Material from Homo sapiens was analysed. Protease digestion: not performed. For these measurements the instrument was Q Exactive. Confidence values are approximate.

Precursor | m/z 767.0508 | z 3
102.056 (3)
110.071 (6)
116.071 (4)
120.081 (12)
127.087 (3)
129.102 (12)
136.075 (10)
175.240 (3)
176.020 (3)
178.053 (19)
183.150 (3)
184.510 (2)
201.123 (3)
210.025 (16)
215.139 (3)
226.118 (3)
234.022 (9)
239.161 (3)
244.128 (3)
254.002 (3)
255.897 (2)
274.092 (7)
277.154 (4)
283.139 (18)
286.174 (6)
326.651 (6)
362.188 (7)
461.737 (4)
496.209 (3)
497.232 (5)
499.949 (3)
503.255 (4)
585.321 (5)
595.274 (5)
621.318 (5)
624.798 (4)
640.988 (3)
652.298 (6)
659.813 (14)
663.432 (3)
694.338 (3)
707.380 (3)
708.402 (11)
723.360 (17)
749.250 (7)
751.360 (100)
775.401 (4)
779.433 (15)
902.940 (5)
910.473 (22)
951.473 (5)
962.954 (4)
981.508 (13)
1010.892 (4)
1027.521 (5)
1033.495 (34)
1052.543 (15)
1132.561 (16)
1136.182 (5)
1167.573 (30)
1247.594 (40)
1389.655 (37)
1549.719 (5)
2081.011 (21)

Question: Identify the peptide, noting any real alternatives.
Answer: RDWHGVPGQVDAAMAGRIYIS
P(correct): 0.99

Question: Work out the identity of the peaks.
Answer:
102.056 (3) ?
110.071 (6) imm H
116.071 (4) ?
120.081 (12) ?
127.087 (3) ?
129.102 (12) ?
136.075 (10) imm Y
175.240 (3) ?
176.020 (3) ?
178.053 (19) ?
183.150 (3) ?
184.510 (2) ?
201.123 (3) y2-H2O
210.025 (16) ?
215.139 (3) ?
226.118 (3) ?
234.022 (9) ?
239.161 (3) ?
244.128 (3) ?
254.002 (3) ?
255.897 (2) ?
274.092 (7) ?
277.154 (4) internal IY
283.139 (18) internal PGQ
286.174 (6) ?
326.651 (6) b5^2
362.188 (7) ?
461.737 (4) ?
496.209 (3) ?
497.232 (5) internal PGQVD
499.949 (3) ?
503.255 (4) ?
585.321 (5) ?
595.274 (5) b4
621.318 (5) ?
624.798 (4) ?
640.988 (3) ?
652.298 (6) b5
659.813 (14) b12^2
663.432 (3) ?
694.338 (3) ?
707.380 (3) ?
708.402 (11) y6
723.360 (17) ?
749.250 (7) ?
751.360 (100) b6
775.401 (4) ?
779.433 (15) y7
902.940 (5) b17^2
910.473 (22) y8
951.473 (5) ?
962.954 (4) ?
981.508 (13) y9
1010.892 (4) ?
1027.521 (5) ?
1033.495 (34) b9
1052.543 (15) y10
1132.561 (16) b10
1136.182 (5) ?
1167.573 (30) y11
1247.594 (40) b11
1389.655 (37) b13
1549.719 (5) ?
2081.011 (21) b19

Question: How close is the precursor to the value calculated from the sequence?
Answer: Referenced to the computed m/z of 767.0515, the error is -1.0 ppm.

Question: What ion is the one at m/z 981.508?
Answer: The peak at m/z 981.508 is y9: the last 9 residues (AMAGRIYIS), charge 1+.